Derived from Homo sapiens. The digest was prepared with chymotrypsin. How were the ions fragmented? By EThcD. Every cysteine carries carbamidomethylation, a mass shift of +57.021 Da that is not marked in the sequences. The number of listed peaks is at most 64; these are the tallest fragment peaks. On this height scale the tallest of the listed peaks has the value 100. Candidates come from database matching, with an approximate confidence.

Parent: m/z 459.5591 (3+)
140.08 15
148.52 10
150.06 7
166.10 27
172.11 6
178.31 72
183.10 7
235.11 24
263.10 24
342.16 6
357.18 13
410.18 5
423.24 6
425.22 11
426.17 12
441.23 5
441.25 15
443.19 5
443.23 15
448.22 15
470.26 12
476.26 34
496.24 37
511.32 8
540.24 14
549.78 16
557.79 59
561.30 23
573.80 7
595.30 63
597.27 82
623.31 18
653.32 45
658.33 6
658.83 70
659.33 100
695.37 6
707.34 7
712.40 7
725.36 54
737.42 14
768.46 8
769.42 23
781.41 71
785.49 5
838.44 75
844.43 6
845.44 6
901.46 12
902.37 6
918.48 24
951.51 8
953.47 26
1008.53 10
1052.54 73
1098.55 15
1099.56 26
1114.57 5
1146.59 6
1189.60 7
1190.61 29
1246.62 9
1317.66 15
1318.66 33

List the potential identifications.
DFYPGKIDVHW (confidence 99%)

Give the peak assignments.
235.11 = a(2); 263.10 = b(2); 342.16 = y(2); 426.17 = b(3); 441.23 = y(3); 443.19 = c(3); 476.26 = y(8)^2; 540.24 = c(4); 549.78 = z(9)^2; 557.79 = y(9)^2; 595.30 = c(10)^2; 597.27 = c(5); 623.31 = z(10)^2; 653.32 = z(5); 725.36 = c(6); 781.41 = z(6); 838.44 = c(7); 951.51 = y(8); 953.47 = c(8); 1052.54 = c(9); 1098.55 = z(9); 1099.56 = z(9)+1; 1114.57 = y(9); 1189.60 = c(10); 1246.62 = z(10)+1

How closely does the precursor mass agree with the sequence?
Calculated m/z: 459.5593; error: -0.4 ppm.

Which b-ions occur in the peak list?
b2 and b3.

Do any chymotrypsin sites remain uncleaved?
Count: 1. Location: after F2.

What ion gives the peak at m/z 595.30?
The signal at m/z 595.30 is annotated c(10)^2: the first 10 residues (DFYPGKIDVH), charge 2+.